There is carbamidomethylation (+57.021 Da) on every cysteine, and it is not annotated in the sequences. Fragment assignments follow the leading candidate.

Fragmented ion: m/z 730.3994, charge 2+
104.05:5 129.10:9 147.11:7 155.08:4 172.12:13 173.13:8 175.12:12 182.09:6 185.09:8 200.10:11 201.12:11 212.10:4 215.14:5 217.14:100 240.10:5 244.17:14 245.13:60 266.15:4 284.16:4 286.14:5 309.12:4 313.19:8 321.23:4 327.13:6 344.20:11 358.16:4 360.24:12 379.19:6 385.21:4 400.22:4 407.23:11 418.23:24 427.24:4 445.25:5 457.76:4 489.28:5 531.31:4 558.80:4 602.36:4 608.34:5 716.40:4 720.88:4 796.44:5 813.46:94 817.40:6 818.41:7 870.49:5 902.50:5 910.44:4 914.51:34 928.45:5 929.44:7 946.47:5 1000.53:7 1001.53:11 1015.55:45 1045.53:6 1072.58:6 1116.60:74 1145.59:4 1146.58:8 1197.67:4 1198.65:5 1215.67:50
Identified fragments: 175.12: y1 +R, 360.24: y3 +GK, 489.28: y4 +E, 602.36: y5 +I, 716.40: y6 +N, 813.46: y7 +P, 407.23: y7(2+), 914.51: y8 +T, 457.76: y8(2+), 1015.55: y9 +T, 1116.60: y10 +T, 558.80: y10(2+), 1215.67: y11 +V, 608.34: y11(2+), 245.13: b2 +MI, 344.20: b3 +V, 445.25: b4 +T, 796.44: y7-17, 1197.67: y11-18, 1198.65: y11-17, 427.24: b4-18, 217.14: a2, 173.13: internal-VT-28, 201.12: internal-VT, 212.10: internal-PN, 104.05: imm. M
Assignment: MIVTTTPNIEGKR
Probability: 99%
Mods: none
Molecular formula: C62H110N18O20S
Mass error: -1.5 ppm
Matched intensity: 70%
Cleavages seen: 10 of 12
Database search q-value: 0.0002
Source protein: UPF0145 protein VC_A0951 (VC_A0951, Q9KKZ9)
Residues: 1-13
Taxon: Vibrio cholerae

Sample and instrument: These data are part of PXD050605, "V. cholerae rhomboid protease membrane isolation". The analysed material came from Vibrio cholerae O1 biovar El Tor str. N16961. Cells lysed by French Press, membranes pelleted by ultracentrifugation, SDS-PAGE gel cut into 10 bands, in-gel trypsin digestion, nanoLC-MS/MS on Orbitrap Fusion Lumos, data-dependent acquisition. The sample: strain: N16961; material: membrane fraction; fraction: gel band 10. Protease used: trypsin. Data were collected on Orbitrap Fusion Lumos.